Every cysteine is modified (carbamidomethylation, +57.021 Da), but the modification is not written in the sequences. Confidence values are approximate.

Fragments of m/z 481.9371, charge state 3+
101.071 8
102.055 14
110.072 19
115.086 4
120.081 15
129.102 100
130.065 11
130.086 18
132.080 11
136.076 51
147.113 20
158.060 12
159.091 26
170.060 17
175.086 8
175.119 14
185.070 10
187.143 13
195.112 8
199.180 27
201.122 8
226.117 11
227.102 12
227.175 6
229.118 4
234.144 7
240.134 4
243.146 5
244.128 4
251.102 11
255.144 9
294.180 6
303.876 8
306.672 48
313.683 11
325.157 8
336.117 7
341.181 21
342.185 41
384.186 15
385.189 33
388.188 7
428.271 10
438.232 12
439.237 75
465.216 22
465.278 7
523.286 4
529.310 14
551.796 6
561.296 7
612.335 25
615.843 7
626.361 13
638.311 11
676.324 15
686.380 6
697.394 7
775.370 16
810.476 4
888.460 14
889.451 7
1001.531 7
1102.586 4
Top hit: VNKTIIHDTQFK [0.99]
Elemental formula: C65H106N18O19 | Theoretical neutral mass: 1442.7882 Da | Cleavages seen: 9 of 11 | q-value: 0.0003 | Protein: Titin (TTN, Q8WZ42) | Location: 24399-24410 | Organism: Homo sapiens | Measured neutral mass: 1442.789 Da | Order not fixed by the main ion series: V1-N2, T9-Q10
Labelled peaks: 101.071 is immonium Q; 110.072 is immonium H; 120.081 is immonium F; 129.102 is y(1)-H2O; 130.086 is y(1)-NH3; 147.113 is y(1); 294.180 is y(2); 388.188 is y(6)^2+; 523.286 is y(4); 551.796 is y(9)^2+; 615.843 is y(10)^2+; 638.311 is y(5); 775.370 is y(6); 888.460 is y(7); 1001.531 is y(8); 1102.586 is y(9)

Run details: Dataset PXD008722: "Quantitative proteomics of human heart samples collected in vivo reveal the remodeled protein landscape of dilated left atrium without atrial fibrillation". Sample species: Homo sapiens. Sample conditions: material: right atrium biopsy; clinical group: mitral valve regurgitation; fraction: 1. Digestion protease: trypsin. Spectra from Q Exactive, fragmentation method HCD.